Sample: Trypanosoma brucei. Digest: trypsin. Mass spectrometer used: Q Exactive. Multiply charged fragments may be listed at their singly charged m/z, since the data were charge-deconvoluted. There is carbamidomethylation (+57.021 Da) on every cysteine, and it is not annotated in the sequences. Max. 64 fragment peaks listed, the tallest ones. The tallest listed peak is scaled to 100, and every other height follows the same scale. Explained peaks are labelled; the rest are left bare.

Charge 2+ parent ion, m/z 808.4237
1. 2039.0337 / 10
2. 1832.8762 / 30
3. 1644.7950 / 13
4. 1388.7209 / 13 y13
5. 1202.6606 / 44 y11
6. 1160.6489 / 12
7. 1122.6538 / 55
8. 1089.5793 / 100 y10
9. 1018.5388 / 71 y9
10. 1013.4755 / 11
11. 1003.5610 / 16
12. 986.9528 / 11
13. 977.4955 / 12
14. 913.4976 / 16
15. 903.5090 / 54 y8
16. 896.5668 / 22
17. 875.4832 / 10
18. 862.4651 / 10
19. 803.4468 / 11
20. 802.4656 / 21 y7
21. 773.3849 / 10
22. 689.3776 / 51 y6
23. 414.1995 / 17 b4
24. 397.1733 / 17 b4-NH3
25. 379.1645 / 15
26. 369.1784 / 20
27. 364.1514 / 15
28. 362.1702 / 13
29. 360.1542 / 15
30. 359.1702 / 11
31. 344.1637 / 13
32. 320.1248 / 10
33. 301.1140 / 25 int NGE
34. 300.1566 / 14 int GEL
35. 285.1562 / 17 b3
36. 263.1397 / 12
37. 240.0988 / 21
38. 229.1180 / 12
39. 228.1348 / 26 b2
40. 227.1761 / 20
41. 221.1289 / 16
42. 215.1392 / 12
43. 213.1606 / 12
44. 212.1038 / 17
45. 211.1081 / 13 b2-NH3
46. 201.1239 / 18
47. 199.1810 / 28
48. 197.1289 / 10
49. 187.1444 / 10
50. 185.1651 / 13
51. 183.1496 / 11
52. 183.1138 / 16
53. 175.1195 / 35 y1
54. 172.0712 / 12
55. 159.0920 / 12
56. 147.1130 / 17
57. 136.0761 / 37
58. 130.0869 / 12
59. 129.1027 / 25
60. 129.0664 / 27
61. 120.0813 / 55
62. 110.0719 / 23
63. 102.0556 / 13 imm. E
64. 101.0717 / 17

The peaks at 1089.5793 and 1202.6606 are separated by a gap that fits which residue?
Measured gap 113.0813 versus residue mass 113.0841: a match to leucine or isoleucine (L/I).

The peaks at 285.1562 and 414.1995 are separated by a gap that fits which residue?
The separation is 129.0433, consistent with glutamate (E) at residue mass 129.0426.

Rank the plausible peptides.
LNGELADTLGNLVMR
ID confidence: very strong
Lower-ranked matches: none close

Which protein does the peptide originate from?
methionine--tRNA ligase (Tb10.70.6470, Q38C91), residues 602 to 616.

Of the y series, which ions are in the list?
y1, y6, y7, y8, y9, y10, y11 and y13.

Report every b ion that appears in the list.
b2, b3 and b4.

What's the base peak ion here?
The peak at m/z 1089.5793 is y10: the last 10 residues (ADTLGNLVMR), charge 1+.